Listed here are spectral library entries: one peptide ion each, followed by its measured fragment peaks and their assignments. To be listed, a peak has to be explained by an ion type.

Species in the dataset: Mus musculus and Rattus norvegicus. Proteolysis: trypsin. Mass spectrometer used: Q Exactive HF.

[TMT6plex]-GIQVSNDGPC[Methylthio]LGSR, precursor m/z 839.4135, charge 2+
    "112.0863","4" "immonium R-NH3"
    "155.0805","5" "int(GP)"
    "158.0911","7" "y1-NH3"
    "175.1177","16" "y1"
    "219.0603","5" "int(PC[Methylthio]-CO)"
    "230.1685","43" "whole tag"
    "247.0550","7" "int(PC[Methylthio])"
    "259.1948","14" "a1"
    "287.1898","41" "b1"
    "302.1435","5" "y3-NH3"
    "304.0758","11" "int(GPC[Methylthio])"
    "372.2781","31" "a2"
    "400.2728","31" "b2"
    "500.3364","7" "a3"
    "528.3302","38" "b3"
    "627.3976","16" "b4"
    "714.4318","5" "b5"
    "735.3229","100" "y7"
    "828.4704","5" "b6"
    "830.4062","12" "precursor-H2O^2"
    "830.9038","22" "precursor-NH3^2"
    "943.4986","63" "b7"
    "1051.4231","12" "y10"
Conf.: secure

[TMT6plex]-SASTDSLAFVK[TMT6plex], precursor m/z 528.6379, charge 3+
    "120.0802","59" "immonium F"
    "173.1276","4" "int(SL-CO)"
    "201.1223","8" "int(SL)"
    "230.1687","100" "whole tag"
    "289.2047","5" "a1"
    "317.1995","13" "b1"
    "376.2731","83" "y1"
    "388.2361","6" "b2"
    "475.2682","5" "b3"
    "475.3416","40" "y2"
    "548.3204","5" "a4"
    "576.3154","7" "b4"
    "622.4095","28" "y3"
    "691.3436","39" "b5"
    "693.4467","20" "y4"
    "760.3630","34" "b6-H2O"
    "778.3745","47" "b6"
    "962.4981","6" "b8"
Conf.: secure

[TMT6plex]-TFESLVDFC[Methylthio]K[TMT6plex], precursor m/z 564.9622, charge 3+
    "120.0803","89" "immonium F"
    "215.1014","8" "int(VD)"
    "230.1688","79" "whole tag"
    "303.2210","18" "a1"
    "331.2158","36" "b1"
    "376.2734","60" "y1"
    "450.2886","14" "a2"
    "460.2745","5" "b2-H2O"
    "478.2840","27" "b2"
    "525.2699","97" "y2"
    "579.3307","25" "a3"
    "607.3257","72" "b3"
    "666.3620","21" "a4"
    "672.3376","41" "y3"
    "676.3463","48" "b4-H2O"
    "694.3572","100" "b4"
    "769.3530","6" "y4-H2O"
    "779.4452","17" "a5"
    "787.3638","61" "y4"
    "789.4309","16" "b5-H2O"
    "807.4406","74" "b5"
    "886.4344","9" "y5"
    "906.5116","6" "b6"
    "1021.5356","31" "b7"
Conf.: secure